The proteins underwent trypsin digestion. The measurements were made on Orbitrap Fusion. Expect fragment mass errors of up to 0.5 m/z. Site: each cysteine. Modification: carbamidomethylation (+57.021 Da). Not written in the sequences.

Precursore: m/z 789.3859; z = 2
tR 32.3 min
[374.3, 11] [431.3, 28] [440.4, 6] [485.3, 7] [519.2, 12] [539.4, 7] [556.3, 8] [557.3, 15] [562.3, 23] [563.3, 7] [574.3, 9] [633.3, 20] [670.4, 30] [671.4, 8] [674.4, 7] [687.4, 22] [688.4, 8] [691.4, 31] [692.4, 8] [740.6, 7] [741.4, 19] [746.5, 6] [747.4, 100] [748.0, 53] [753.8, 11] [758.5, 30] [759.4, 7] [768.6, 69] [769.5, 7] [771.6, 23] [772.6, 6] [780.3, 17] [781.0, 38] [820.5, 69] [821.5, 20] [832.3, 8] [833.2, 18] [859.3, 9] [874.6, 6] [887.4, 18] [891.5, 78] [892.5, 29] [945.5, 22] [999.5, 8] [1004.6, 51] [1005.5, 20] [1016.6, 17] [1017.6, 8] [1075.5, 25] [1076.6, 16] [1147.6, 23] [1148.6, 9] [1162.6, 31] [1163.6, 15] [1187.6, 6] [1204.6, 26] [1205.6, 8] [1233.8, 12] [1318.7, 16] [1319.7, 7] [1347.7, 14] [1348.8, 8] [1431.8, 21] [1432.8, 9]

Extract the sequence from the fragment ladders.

With m/z 789.3859 and charge 2+, the precursor has a neutral mass of 1576.757 Da.

y ladder from the C-terminus, baseline water + proton = 19.018:
y ion 374.3: +355.3 = a gap of unknown composition
y ion 431.3: +57.0 = G
y ion 562.3: +131.0 = M
y ion 691.4: +129.1 = E
y ion 820.5: +129.1 = E
y ion 891.5: +71.0 = A
y ion 1004.6: +113.1 = L/I
y ion 1075.5: +70.9 = A
y ion 1162.6: +87.1 = S
y ion 1233.8: +71.2 = A
y ion 1347.7: +113.9 = N
MH+ exceeds the last y ion by 230.1, corresponding to tentatively D + D, or E + T, or M + V, order unknown

b series, read from the N-terminus, beginning at a proton (1.007):
b ion 574.3: +573.3 = a gap of unknown composition
b ion 687.4: +113.1 = L/I
b ion 758.5: +71.1 = A
b ion 887.4: +128.9 = E
b ion 1016.6: +129.2 = E
b ion 1147.6: +131.0 = M
b ion 1204.6: +57.0 = G
b ion 1318.7: +114.1 = N
b ion 1431.8: +113.1 = L/I
Last b ion to whole peptide (MH+, less water): 128.0 = K/Q

These singly charged ions give only part of the sequence: {230.1}NASALAEEMGNL(K/Q). L is written for L/I.

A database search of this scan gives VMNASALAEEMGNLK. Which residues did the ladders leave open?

VM accounts for the 230.1 gap (calc. 230.109).
Calculated mass 1576.759 Da; observed 1576.757 Da.

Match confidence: 99%
Peak annotations: {"y3": 374.3, "y4": 431.3, "y5": 562.3, "y6": 691.4, "y7": 820.5, "y8": 891.5, "y9": 1004.6, "y10": 1075.5, "y11": 1162.6, "y12": 1233.8, "y13": 1347.7, "b6": 574.3, "b7": 687.4, "b8": 758.5, "b9": 887.4, "b10": 1016.6, "b11": 1147.6, "b12": 1204.6, "b13": 1318.7, "b14": 1431.8, "y8-17": 874.6, "b5-18": 485.3, "b6-18": 556.3, "b6-17": 557.3, "b7-17": 670.4, "b8-17": 741.4, "b10-17": 999.5, "b12-17": 1187.6, "p-18^2+": 780.3, "y5 isotope": 563.3, "b7-17 isotope": 671.4, "b7 isotope": 688.4, "y6 isotope": 692.4, "b8 isotope": 759.4, "y7 isotope": 821.5, "y8 isotope": 892.5, "y9 isotope": 1005.5, "b10 isotope": 1017.6, "y10 isotope": 1076.6, "b11 isotope": 1148.6, "y11 isotope": 1163.6, "b12 isotope": 1205.6, "b13 isotope": 1319.7, "y13 isotope": 1348.8, "b14 isotope": 1432.8}